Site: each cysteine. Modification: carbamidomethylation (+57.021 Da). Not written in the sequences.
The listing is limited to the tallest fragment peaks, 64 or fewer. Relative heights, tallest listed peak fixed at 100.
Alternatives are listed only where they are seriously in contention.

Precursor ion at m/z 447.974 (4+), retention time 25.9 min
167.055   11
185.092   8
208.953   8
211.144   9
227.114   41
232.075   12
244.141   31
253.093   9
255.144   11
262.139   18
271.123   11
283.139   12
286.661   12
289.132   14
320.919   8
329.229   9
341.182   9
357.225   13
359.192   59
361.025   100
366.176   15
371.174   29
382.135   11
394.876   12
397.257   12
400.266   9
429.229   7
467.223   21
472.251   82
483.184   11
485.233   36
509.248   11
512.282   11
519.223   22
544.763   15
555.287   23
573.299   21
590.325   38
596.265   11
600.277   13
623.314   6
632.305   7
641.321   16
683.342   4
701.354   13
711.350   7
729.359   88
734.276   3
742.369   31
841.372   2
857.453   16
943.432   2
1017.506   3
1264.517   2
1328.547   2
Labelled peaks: 262.139 -> y2; 359.192 -> y3; 519.223 -> y4; 632.305 -> y5; 729.359 -> y6; 857.453 -> y7; 429.229 -> y7^2; 509.248 -> y8^2; 544.763 -> y9^2; 244.141 -> b2; 357.225 -> b3; 472.251 -> b4; 573.299 -> b5; 701.354 -> b6; 341.182 -> y3-H2O; 711.350 -> y6-H2O; 600.277 -> y10-NH3^2; 227.114 -> b2-NH3; 555.287 -> b5-H2O; 683.342 -> b6-H2O; 329.229 -> a3; 211.144 -> int. PL; 232.075 -> int. AC; 289.132 -> int. CK; 371.174 -> int. PLC
Plausible peptides:
#1 SRIDTQACKPLCPDK 0.99
Mods: only the fixed ones
Elemental formula: C73H125N23O25S2
Calculated monoisotopic mass: 1787.8658 Da
Intensity explained: 56%
Backbone bonds with an ion: 12 of 14
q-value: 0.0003
Measured neutral mass: 1787.867 Da

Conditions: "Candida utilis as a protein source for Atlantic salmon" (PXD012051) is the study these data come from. Origin (species): Salmo salar. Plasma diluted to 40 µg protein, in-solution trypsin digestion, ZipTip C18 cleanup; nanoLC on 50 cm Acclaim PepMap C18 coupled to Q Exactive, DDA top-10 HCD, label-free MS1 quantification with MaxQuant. Cleavage enzyme: trypsin. Recorded on Q Exactive.